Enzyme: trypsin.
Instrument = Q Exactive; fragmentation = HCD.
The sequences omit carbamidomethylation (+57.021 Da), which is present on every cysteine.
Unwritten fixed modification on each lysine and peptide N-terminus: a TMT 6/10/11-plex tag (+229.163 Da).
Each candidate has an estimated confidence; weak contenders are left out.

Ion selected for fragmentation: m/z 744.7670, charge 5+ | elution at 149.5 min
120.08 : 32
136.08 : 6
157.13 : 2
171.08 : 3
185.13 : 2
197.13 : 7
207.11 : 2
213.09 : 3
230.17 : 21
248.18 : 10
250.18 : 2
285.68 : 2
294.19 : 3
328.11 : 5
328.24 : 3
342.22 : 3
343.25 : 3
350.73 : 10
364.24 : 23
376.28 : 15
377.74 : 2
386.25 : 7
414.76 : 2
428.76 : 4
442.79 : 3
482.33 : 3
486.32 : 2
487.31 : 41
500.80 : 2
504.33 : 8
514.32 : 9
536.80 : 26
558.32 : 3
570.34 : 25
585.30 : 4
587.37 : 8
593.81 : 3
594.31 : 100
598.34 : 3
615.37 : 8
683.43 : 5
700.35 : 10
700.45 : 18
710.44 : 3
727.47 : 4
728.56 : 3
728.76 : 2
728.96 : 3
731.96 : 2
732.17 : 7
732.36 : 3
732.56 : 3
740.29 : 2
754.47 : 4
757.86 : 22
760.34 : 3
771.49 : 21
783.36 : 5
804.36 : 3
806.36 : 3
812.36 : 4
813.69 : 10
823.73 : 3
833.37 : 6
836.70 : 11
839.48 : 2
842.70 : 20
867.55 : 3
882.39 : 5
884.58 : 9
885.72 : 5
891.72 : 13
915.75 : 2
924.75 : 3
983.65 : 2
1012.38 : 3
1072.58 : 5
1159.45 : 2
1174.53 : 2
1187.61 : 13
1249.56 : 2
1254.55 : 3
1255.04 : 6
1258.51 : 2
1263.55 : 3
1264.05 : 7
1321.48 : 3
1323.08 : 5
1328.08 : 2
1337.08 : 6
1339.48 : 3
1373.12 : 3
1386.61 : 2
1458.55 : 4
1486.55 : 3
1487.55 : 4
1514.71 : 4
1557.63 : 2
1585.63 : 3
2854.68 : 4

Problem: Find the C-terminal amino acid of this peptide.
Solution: The residue is lysine (K).

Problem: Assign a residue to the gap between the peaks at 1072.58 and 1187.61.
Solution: Delta = 115.03; match: aspartate (D) (residue mass 115.03).

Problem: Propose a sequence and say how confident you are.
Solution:
- IRLDETDDPDDYGDRESGCSFVLALM(ox)QK - 99%

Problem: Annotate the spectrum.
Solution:
- 120.08: Imm-F
- 136.08: Imm-Y
- 157.13: internal LA-CO
- 185.13: internal LA
- 213.09: internal DP
- 230.17: cleaved tag
- 250.18: b2^2
- 328.11: internal DDP
- 343.25: b1
- 364.24: b4^2
- 376.28: y1
- 428.76: b5^2
- 482.33: b2-NH3
- 486.32: y2-H2O
- 487.31: y2-NH3
- 504.33: y2
- 536.80: b7^2
- 585.30: b8-H2O^2
- 587.37: y3-CH4SO
- 594.31: b8^2
- 700.35: b10^2
- 700.45: y4-CH4SO
- 710.44: b4-NH3
- 727.47: b4
- 731.96: precursor-CH4SO^5
- 732.17: precursor-CH4SO^5 iso1
- 732.36: precursor-CH4SO^5 iso2
- 732.56: precursor-CH4SO^5 iso3
- 757.86: b11^2
- 760.34: b18^3
- 771.49: y5-CH4SO
- 813.69: b19^3
- 839.48: b5-NH3
- 842.70: b20^3
- 884.58: y6-CH4SO
- 891.72: b21^3
- 924.75: b22^3
- 983.65: y7-CH4SO
- 1072.58: b7
- 1187.61: b8
- 1254.55: b20-H2O^2
- 1255.04: b20-NH3^2
- 1263.55: b20^2
- 1264.05: b20^2 iso1
- 1328.08: b21-H2O^2
- 1337.08: b21^2
- 1373.12: y22-H2O^2
- 1386.61: b22^2
- 1514.71: b11

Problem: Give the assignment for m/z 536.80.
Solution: Ion b7^2 is the peak at m/z 536.80: the first 7 residues (IRLDETD), charge 2+.

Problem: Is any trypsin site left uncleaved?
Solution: Yes: after R2 and R15 (2 in all).

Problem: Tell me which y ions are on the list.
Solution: y1 and y2.

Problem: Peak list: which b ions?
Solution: b1, b2, b4, b5, b7, b8, b10, b11, b18, b19, b20, b21 and b22.